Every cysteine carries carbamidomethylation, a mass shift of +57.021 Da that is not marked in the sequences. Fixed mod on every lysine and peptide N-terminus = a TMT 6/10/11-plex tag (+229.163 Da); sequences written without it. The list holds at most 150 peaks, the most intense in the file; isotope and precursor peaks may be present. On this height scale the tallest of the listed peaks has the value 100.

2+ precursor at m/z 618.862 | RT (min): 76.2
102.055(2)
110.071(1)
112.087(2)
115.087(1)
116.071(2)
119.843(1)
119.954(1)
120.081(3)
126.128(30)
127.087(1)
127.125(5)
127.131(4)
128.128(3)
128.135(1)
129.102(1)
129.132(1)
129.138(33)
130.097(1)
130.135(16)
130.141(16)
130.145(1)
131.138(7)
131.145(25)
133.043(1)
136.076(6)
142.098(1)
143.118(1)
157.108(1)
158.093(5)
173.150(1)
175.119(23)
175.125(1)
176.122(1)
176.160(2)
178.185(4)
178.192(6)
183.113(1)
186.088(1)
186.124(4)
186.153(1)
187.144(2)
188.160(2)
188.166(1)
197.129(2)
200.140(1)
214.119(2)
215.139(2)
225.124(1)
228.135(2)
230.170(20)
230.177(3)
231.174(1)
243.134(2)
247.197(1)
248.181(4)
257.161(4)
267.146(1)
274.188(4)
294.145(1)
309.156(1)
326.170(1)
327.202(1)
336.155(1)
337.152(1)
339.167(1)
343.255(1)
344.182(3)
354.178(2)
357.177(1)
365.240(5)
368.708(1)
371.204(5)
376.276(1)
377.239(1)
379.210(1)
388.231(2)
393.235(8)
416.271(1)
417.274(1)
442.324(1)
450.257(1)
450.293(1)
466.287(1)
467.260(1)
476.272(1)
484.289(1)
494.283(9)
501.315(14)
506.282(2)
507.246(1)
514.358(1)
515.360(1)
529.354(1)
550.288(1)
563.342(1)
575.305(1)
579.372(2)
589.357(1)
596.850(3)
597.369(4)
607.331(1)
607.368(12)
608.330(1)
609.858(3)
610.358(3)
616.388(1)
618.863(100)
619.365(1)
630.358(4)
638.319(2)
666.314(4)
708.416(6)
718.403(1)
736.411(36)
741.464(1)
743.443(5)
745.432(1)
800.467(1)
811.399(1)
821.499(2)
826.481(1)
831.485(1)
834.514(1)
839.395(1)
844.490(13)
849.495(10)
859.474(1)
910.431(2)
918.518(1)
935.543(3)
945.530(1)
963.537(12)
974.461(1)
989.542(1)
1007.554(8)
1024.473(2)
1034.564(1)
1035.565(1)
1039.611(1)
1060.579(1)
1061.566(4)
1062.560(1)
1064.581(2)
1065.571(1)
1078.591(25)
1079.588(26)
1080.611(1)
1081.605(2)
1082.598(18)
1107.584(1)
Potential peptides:
1. YTLEINVR [firm]
Molecular formula: C53[13C]4H94N13[15N]O16
Calculated monoisotopic mass: 1235.7077 Da
Intensity explained: 72%
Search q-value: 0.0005
Protein's organism: Homo sapiens
Residues whose order the peaks leave open: none
Peak identities: 175.119 y1, 274.188 y2, 388.231 y3, 501.315 y4, 630.358 y5, 743.443 y6, 844.490 y7, 393.235 b1, 494.283 b2, 607.368 b3, 736.411 b4, 849.495 b5, 963.537 b6, 157.108 y1-H2O, 158.093 y1-NH3, 257.161 y2-NH3, 371.204 y3-NH3, 484.289 y4-NH3, 826.481 y7-H2O, 476.272 b2-H2O, 589.357 b3-H2O, 718.403 b4-H2O, 831.485 b5-H2O, 945.530 b6-H2O, 365.240 a1, 466.287 a2, 579.372 a3, 708.416 a4, 821.499 a5, 935.543 a6, 609.858 parent-H2O++, 618.863 parent++, 186.124 int(NV-CO), 187.144 int(TL-CO), 197.129 int(TL-H2O), 200.140 int(IN-CO), 214.119 int(NV), 215.139 int(TL), 225.124 int(LE-H2O), 228.135 int(IN), 243.134 int(LE), 326.170 int(TLE-H2O), 327.202 int(INV), 339.167 int(EIN-H2O), 344.182 int(TLE), 357.177 int(EIN), 102.055 imm E, 112.087 imm R-NH3, 136.076 imm Y, 230.170 cleaved tag, 126.128 reporter, 127.125 reporter, 127.131 reporter, 128.128 reporter, 128.135 reporter, 129.132 reporter, 129.138 reporter, 130.135 reporter, 130.141 reporter, 130.145 reporter, 131.138 reporter, 131.145 reporter, 176.122 y1 isotope, 231.174 cleaved tag isotope, 610.358 parent-H2O++ isotope, 619.365 parent++ isotope

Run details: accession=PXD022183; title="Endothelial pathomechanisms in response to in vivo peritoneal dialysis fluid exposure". The sample is from Homo sapiens. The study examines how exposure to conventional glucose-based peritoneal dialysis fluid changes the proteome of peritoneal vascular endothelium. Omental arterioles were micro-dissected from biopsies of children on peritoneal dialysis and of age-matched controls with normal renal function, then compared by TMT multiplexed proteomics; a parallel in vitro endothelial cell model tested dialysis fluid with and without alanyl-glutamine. Proteins were subjected to digestion with trypsin. Mass spectrometer Q Exactive, fragmentation HCD.